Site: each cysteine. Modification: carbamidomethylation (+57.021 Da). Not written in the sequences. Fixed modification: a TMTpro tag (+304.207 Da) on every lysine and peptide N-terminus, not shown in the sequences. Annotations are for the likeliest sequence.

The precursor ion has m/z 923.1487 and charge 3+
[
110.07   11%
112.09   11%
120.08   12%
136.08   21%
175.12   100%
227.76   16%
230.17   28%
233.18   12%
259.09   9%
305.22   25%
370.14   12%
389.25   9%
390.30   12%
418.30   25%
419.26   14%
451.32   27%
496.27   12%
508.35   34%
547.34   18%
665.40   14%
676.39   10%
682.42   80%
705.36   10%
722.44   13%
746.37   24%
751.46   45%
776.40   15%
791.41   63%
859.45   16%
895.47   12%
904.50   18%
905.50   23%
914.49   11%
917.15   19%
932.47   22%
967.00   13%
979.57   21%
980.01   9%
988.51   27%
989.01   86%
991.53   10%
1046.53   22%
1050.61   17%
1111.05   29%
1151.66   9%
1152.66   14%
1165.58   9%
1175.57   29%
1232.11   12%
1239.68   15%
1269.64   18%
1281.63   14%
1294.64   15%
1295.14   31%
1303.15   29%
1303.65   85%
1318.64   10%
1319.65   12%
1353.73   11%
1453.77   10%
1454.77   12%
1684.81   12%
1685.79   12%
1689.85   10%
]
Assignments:
175.12 y1
989.01 y19++
682.42 y6
791.41 b4
1175.57 y22++
1111.05 y21++
418.30 b1
305.22 tag ion
932.47 y18++
1046.53 y20++
979.57 y9-NH3
917.15 parent-H2O+++
904.50 b5
547.34 b2
1050.61 y10-NH3
665.40 y6-NH3
1454.77 y14-NH3
1232.11 b21-NH3++
390.30 a1
112.09 imm. R-NH3
1353.73 y13-NH3
991.53 b6
1689.85 y16
1453.77 y14-H2O
676.39 b3
1165.58 b8
259.09 int EE
1151.66 y11-NH3
980.01 y19-H2O++
389.25 y3
Interpretation: LEEDISSSMTN[Deamidated]STAASRPPVTLR, probability 0.60; alternatively LEEDISSSMTNSTAASRPPVTLR picked at isotope +1, probability 0.10
Neutral mass: 2766.424 Da

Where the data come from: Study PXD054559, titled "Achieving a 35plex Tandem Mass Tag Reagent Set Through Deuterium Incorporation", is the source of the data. The sample originates from Homo sapiens. Cleaved with trypsin. Frag. method: HCD.